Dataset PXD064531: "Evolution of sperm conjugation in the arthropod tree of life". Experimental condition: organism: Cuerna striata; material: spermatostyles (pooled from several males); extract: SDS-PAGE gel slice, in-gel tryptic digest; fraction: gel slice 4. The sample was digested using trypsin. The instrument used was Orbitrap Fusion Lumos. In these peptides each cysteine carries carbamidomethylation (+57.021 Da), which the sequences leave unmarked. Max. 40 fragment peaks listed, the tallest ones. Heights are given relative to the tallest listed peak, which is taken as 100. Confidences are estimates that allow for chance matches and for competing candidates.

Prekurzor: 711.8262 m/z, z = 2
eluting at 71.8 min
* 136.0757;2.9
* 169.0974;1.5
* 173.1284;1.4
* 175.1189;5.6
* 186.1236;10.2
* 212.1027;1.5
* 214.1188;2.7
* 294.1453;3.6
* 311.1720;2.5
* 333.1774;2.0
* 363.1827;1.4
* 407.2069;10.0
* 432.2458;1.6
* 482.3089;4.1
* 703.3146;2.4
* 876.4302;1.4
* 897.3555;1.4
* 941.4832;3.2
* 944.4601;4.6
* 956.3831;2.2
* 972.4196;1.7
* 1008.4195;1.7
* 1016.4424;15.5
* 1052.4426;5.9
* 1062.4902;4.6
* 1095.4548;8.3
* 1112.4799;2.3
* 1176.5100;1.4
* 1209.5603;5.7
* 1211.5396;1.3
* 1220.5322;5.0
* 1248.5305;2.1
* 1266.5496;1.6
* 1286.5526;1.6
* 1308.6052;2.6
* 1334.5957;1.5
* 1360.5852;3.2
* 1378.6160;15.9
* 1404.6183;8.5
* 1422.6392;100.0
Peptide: NPVPTPSWDTMR with a sodium ion in place of a proton (+21.982 Da); the site is not settled
Assignment confidence: toss-up
Other possibilities: nothing close
Precursor neutral mass: 1421.638 Da
Ions assigned: y1 175.1189 | b2 212.1027 | b3-NH3 294.1453 | b3 311.1720 | y3 407.2069 | prec-NH3(2+) 703.3146 | y7-NH3 897.3555 | b9 1016.4424 | y9-NH3 1095.4548 | y9 1112.4799 | y10 1211.5396 | a11 1220.5322 | b11 1248.5305 | y11 1308.6052 | prec 1422.6392